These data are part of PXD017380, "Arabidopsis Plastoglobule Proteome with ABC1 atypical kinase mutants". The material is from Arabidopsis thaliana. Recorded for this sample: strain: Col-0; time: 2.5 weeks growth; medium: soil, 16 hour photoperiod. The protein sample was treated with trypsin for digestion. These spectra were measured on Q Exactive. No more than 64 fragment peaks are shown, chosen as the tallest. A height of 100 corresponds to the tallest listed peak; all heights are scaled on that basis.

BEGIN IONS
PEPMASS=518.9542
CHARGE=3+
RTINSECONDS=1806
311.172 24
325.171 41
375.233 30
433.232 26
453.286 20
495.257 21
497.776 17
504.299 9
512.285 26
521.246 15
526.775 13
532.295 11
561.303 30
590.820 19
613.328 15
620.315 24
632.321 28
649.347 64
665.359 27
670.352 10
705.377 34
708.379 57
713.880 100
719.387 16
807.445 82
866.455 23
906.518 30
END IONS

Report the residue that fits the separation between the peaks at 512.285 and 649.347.
Subtraction gives 137.062, which matches the residue mass of histidine (H) (137.059).

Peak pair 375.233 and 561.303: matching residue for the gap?
The distance between the peaks is 186.070, which fits the residue mass of tryptophan (W), 186.079.

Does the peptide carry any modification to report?
None to report.

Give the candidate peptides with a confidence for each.
KPTANHVVFWVEK - 99%

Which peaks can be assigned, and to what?
y3 375.233
y4 561.303
y5 708.379
y6 807.445
y7 906.518
y11++ 665.359
y12++ 713.880
b5 512.285
b6 649.347
b6++ 325.171
b9++ 497.776
b10++ 590.820
y12-NH3++ 705.377
b5-NH3 495.257
b6-NH3 632.321
internal-PTANH 521.246
internal-VVFW 532.295
internal-PTANHV 620.315

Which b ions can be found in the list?
b5, b6, b9 and b10.

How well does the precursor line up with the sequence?
The mass error is +3.4 ppm, as the calculated m/z is 518.9524.